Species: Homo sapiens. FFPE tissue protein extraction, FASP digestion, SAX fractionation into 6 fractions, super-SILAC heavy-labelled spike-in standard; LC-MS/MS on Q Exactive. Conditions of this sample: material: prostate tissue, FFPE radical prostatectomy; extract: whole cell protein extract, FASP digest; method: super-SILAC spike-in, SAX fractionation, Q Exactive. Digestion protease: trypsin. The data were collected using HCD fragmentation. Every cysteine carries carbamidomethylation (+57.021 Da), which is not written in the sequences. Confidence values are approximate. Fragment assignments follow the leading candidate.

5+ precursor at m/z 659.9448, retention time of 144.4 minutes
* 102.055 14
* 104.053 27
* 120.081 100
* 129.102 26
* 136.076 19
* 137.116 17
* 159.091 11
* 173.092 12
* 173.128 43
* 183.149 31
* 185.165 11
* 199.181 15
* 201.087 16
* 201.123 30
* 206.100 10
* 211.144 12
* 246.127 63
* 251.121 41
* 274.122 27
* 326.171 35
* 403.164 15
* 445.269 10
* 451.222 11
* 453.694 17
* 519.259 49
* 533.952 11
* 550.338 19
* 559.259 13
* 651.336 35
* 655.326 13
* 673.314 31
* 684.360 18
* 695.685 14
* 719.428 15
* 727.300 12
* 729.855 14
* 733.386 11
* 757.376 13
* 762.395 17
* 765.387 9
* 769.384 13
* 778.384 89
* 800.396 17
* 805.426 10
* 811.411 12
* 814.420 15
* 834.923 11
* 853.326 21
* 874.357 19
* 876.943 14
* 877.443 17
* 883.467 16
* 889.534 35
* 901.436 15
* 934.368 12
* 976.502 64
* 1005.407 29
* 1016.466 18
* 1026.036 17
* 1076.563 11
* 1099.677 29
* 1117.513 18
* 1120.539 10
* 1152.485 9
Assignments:
800.396 → y8
901.436 → y9 +T
451.222 → y9++
1016.466 → y10 +D
1117.513 → y11 +T
559.259 → y11++
673.314 → y13++ +DL
729.855 → y14++ +L
778.384 → y15++ +P
519.259 → y15+++
834.923 → y16++ +L
274.122 → b2 +CL
403.164 → b3 +E
814.420 → b14++
129.102 → y1-H2O
769.384 → y15-H2O++
246.127 → a2
326.171 → int. PLD
655.326 → int. PLDLTD
102.055 → Imm-E
Call: CLEN[+0.9840]GNLKEKDILVLPLDLTDTGSHEAATK 0.70; alternatively CLENGN[+0.9840]LKEKDILVLPLDLTDTGSHEAATK 0.15
These differ only in where the modification sits.
Protein: Dehydrogenase/reductase SDR family member 7 (DHRS7, Q9Y394); Organism: Homo sapiens; Precursor neutral mass: 3294.688 Da